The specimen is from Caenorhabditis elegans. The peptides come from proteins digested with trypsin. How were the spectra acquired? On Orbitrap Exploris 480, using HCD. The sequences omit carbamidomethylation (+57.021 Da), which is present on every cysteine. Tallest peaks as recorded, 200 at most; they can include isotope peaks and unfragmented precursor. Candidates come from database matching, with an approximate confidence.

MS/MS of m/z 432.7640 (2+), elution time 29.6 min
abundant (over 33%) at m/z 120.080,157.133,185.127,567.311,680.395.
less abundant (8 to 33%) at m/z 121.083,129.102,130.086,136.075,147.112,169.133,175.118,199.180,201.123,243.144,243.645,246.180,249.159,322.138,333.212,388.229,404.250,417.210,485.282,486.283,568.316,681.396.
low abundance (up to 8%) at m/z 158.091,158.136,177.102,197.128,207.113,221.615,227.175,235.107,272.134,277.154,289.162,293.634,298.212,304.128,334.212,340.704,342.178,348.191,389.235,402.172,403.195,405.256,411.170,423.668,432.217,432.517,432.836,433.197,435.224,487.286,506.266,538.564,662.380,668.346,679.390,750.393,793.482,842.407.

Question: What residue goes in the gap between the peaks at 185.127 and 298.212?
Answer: A residue mass of 113.084, that of leucine or isoleucine (L/I), matches the observed gap of 113.085.

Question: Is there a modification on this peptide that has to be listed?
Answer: No modification to report.

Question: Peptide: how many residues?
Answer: It contains 8 residues.

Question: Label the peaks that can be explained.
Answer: y1-18 = 129.10, y1-17 = 130.09, imm(Y) = 136.08, y1 = 147.11, a2 = 157.13, a2 iso1 = 158.14, b2 = 185.13, internal LI-28 = 199.18, internal YA-28 = 207.11, internal LI = 227.18, internal YA = 235.11, y2 = 246.18, internal IY-28 = 249.16, internal IY = 277.15, b3 = 298.21, internal YAS-18 = 304.13, internal YAS = 322.14, y3 = 333.21, y3 iso1 = 334.21, y6^2 = 340.70, internal IYA = 348.19, y4 = 404.25, y4 iso1 = 405.26, internal IYAS = 435.22, y5 = 567.31, y5 iso1 = 568.32, y6-18 = 662.38, y6 = 680.40, y6 iso1 = 681.40, y7 = 793.48

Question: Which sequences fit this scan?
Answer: ALIYASVK (99%)